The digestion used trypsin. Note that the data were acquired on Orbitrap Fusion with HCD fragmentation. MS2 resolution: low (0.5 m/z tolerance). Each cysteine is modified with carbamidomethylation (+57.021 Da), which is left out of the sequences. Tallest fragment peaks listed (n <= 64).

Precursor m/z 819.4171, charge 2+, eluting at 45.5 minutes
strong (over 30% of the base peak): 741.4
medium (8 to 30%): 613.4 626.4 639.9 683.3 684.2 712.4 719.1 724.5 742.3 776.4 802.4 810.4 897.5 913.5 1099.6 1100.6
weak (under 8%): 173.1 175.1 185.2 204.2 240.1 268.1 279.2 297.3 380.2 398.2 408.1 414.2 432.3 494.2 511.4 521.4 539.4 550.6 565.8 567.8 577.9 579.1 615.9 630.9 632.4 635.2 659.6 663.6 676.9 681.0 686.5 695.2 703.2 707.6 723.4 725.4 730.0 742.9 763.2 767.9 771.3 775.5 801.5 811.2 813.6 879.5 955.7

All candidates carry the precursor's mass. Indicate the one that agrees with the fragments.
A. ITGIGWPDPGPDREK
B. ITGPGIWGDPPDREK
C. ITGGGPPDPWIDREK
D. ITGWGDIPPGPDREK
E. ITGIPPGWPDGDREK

B

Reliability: 99%
Annotation:
398.2	a_5
414.2	y_3-H2O
432.3	y_3
511.4	a_6
521.4	b_6-H2O
539.4	b_6
626.4	y_5-H2O or y_11-H2O 2+
712.4	y_13 2+
723.4	y_6-H2O
724.5	y_6-NH3
725.4	b_7
741.4	y_6
742.3	y_6 isotope
810.4	p-H2O 2+
879.5	b_9-H2O
897.5	b_9
913.5	y_8
1099.6	y_9
1100.6	y_9 isotope